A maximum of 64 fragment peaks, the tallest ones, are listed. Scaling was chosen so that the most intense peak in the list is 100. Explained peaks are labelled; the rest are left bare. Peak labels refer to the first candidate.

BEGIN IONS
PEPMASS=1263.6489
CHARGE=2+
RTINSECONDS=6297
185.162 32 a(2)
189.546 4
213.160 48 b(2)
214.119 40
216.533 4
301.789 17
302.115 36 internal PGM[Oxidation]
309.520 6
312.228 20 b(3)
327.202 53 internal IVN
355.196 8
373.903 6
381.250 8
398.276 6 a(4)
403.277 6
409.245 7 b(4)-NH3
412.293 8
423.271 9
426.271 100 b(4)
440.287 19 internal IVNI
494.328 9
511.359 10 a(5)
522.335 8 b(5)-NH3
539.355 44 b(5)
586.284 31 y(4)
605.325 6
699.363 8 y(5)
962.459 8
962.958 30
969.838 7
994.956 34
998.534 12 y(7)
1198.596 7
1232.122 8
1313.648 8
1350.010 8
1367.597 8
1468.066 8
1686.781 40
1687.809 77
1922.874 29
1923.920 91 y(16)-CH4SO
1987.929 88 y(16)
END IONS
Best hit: VIVNIPGM[Oxidation]PNYNAEWLIEYFK
ID confidence: highly likely
Other possibilities: none in contention
Formula: C120H176N26O32S; Calculated monoisotopic mass: 2525.2665 Da; Mass error: +6.6 ppm

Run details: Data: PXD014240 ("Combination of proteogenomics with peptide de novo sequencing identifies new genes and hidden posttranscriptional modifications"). Derived from Sordaria macrospora. Sample details: strain: R19027 (wild type); genotype: wild type; genome: PRJNA391581; material: mycelium; time: 7 days; medium: BMM liquid medium; method: trypsin digestion, pH 8. Protease: trypsin.